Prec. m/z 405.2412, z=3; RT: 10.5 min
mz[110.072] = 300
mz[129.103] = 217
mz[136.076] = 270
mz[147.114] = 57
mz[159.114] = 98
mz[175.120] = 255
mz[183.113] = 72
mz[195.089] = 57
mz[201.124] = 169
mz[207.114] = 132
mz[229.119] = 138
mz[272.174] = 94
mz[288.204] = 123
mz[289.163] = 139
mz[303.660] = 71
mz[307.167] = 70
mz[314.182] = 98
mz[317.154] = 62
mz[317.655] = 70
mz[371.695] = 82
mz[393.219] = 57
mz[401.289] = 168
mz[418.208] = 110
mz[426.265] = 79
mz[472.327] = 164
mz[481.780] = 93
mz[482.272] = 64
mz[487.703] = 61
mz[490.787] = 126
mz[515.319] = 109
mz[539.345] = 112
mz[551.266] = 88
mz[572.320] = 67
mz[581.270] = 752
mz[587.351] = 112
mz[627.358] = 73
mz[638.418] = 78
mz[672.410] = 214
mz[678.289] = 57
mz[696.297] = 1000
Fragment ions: y1 +R 175.120, y2 +L 288.204, y3 +L 401.289, y4 +A 472.327, y5 +D 587.351, b6 627.358, b6++ 314.182, b7++ +D 371.695
Best candidate: LRGKGDDALLR (confidence 99%)
Modified residues: none; Formula: C51H92N18O16; Calculated mass: 1212.6939 Da; Backbone bonds with an ion: 5 of 10; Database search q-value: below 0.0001; Precursor neutral mass: 1212.702 Da

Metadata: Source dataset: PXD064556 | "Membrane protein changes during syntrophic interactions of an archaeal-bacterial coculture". The study's record names Nitratidesulfovibrio vulgaris str. Hildenborough and Methanococcus maripaludis S2. Recorded for this sample: material: whole cells; medium: CCMA medium, anaerobic, 37 °C; time: stationary phase. The digest was prepared with trypsin. Setup: Orbitrap Exploris 480, HCD.